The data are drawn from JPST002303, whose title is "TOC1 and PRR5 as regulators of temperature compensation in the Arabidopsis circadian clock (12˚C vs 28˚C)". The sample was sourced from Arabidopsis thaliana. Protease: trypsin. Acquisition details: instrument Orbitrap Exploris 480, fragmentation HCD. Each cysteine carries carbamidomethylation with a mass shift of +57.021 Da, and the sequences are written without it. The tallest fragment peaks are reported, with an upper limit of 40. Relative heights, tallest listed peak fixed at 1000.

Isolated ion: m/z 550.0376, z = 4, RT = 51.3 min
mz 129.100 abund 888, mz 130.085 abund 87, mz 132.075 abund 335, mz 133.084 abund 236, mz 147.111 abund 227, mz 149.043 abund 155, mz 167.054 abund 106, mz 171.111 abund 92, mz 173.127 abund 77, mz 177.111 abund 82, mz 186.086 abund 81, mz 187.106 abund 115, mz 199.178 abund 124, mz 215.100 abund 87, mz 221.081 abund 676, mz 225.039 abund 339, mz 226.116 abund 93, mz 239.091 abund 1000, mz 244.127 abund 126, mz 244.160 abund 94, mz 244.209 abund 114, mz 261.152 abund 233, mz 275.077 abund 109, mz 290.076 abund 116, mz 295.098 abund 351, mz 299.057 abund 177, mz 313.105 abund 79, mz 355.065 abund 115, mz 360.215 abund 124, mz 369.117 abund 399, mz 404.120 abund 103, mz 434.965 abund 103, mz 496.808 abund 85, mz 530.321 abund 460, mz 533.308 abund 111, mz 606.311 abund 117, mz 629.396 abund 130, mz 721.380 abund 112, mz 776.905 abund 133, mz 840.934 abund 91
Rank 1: NCELKLDLDKSDHVGLVNK
Posterior probability: 90%
PTMs: only the fixed ones
Theoretical neutral mass: 2196.1209 Da
Mass error: +0.2 ppm
Share of listed intensity explained: 33%
Bonds covered: 9 of 18
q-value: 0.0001
Neutral mass: 2196.121 Da
Residues the ladder does not order: N1-C2, L4-K5, L6-L8, D9-H13, G15-L16
Peak assignments:
mz 129.100 abund 888 "y1-H2O", mz 130.085 abund 87 "y1-NH3", mz 132.075 abund 335 "unassigned", mz 133.084 abund 236 "unassigned", mz 147.111 abund 227 "y1", mz 149.043 abund 155 "unassigned", mz 167.054 abund 106 "unassigned", mz 171.111 abund 92 "unassigned", mz 173.127 abund 77 "unassigned", mz 177.111 abund 82 "unassigned", mz 186.086 abund 81 "unassigned", mz 187.106 abund 115 "unassigned", mz 199.178 abund 124 "unassigned", mz 215.100 abund 87 "unassigned", mz 221.081 abund 676 "unassigned", mz 225.039 abund 339 "unassigned", mz 226.116 abund 93 "unassigned", mz 239.091 abund 1000 "unassigned", mz 244.127 abund 126 "y2-NH3", mz 244.160 abund 94 "unassigned", mz 244.209 abund 114 "unassigned", mz 261.152 abund 233 "y2", mz 275.077 abund 109 "b2", mz 290.076 abund 116 "unassigned", mz 295.098 abund 351 "unassigned", mz 299.057 abund 177 "unassigned", mz 313.105 abund 79 "unassigned", mz 355.065 abund 115 "unassigned", mz 360.215 abund 124 "y3", mz 369.117 abund 399 "unassigned", mz 404.120 abund 103 "b3", mz 434.965 abund 103 "unassigned", mz 496.808 abund 85 "unassigned", mz 530.321 abund 460 "y5", mz 533.308 abund 111 "unassigned", mz 606.311 abund 117 "y11++", mz 629.396 abund 130 "y6", mz 721.380 abund 112 "unassigned", mz 776.905 abund 133 "y14++", mz 840.934 abund 91 "unassigned"